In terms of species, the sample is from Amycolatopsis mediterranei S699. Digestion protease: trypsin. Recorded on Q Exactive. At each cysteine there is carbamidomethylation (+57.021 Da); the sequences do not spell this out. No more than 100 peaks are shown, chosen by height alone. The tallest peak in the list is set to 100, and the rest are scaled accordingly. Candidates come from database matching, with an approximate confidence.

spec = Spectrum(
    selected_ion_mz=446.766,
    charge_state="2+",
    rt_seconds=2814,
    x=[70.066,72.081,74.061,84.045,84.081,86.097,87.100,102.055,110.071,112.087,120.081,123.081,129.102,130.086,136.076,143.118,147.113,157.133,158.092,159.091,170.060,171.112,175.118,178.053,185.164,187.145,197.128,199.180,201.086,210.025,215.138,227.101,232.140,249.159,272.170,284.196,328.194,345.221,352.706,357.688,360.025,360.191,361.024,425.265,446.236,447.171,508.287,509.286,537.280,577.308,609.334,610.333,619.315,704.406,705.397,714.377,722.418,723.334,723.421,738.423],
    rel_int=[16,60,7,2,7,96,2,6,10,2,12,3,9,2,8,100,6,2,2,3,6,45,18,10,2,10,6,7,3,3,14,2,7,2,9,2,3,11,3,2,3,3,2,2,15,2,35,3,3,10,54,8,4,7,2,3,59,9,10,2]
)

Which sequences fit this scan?
AVLTYLGR (near certain, 99%)

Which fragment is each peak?
72.081 [immonium V]; 74.061 [immonium T]; 86.097 [immonium L/I]; 87.100 [immonium L/I iso1]; 112.087 [immonium R-NH3]; 136.076 [immonium Y]; 143.118 [a2]; 158.092 [y1-NH3]; 171.112 [b2]; 175.118 [y1]; 187.145 [internal-LT-CO]; 197.128 [internal-LT-H2O]; 215.138 [internal-LT]; 232.140 [y2]; 284.196 [b3]; 328.194 [y3-NH3]; 345.221 [y3]; 352.706 [y6-H2O²⁺]; 508.287 [y4]; 509.286 [y4 iso1]; 609.334 [y5]; 610.333 [y5 iso1]; 704.406 [y6-H2O]; 705.397 [y6-NH3]; 722.418 [y6]; 723.421 [y6 iso1]

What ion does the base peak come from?
m/z 143.118 is due to a2, that is, the first 2 residues (AV), charge 1+, minus CO.

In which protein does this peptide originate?
Two-component system response regulator (RAM_06385, A0A9R0NSE6), residues 206 to 213.

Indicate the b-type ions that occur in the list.
b2 and b3.

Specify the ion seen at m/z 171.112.
That's b2 at m/z 171.112, in other words the first 2 residues (AV), charge 1+.